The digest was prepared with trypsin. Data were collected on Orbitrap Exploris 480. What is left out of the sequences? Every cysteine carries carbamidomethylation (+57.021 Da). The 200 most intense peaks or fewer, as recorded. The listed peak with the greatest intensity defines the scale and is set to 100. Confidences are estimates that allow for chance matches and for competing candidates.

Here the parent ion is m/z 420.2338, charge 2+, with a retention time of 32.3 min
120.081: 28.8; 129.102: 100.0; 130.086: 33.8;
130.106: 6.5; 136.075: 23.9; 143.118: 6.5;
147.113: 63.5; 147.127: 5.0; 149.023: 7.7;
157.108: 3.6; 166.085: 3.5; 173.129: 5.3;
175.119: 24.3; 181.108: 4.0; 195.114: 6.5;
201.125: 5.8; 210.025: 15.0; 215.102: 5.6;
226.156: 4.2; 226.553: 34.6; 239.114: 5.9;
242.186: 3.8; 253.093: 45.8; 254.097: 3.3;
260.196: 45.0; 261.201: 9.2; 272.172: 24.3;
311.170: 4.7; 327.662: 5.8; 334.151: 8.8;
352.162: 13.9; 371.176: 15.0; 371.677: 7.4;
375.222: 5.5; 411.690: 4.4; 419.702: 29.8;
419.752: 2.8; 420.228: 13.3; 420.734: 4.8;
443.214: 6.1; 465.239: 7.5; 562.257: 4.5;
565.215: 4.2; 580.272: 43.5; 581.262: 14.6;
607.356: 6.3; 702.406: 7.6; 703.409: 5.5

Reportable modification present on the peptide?
No modification to report.

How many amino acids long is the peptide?
Number of residues: 7.

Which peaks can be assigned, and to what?
y1+ +K at 147.113, y2+ +L at 260.196, y3+ +D at 375.222, y6+ +DVL at 702.406, b2+ +HD at 253.093, b3+ +V at 352.162, b4+ +L at 465.239, b5+ +D at 580.272, y1-H2O+ at 129.102, y1-NH3+ at 130.086, y2-H2O+ at 242.186, b3-H2O+ at 334.151, b5-H2O+ at 562.257, internal DV at 215.102, internal DVLD at 443.214, y1-H2O+ iso1 at 130.106, b2+ iso1 at 254.097, y2+ iso1 at 261.201, y6+ iso1 at 703.409

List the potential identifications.
1. HDVLDLK (0.99)

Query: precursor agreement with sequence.
m/z calculated: 420.2347. Resulting error: -2.2 ppm.